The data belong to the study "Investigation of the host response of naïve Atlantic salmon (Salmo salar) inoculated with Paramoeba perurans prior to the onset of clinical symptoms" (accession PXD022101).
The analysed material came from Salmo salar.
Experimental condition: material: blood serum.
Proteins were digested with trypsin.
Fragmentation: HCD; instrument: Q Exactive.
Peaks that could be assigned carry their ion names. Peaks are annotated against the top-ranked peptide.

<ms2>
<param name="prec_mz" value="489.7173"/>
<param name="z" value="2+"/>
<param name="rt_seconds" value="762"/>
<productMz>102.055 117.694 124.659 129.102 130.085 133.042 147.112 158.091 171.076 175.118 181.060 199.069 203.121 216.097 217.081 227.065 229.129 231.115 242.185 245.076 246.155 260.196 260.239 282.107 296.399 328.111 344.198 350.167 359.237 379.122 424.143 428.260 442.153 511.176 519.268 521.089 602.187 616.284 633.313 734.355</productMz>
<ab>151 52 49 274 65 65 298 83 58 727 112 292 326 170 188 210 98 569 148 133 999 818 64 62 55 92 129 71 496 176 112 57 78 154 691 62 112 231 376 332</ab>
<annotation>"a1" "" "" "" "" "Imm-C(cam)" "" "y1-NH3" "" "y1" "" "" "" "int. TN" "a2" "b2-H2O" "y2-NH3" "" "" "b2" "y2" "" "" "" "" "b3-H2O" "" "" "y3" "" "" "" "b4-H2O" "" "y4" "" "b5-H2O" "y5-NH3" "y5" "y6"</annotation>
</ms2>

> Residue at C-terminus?
Arginine (R)

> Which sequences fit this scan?
EDTNC(cam)LAR
Chance of being right: 0.99

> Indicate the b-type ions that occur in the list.
b2.

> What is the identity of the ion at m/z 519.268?
m/z 519.268: y4, the last 4 residues (CLAR), charge 1+.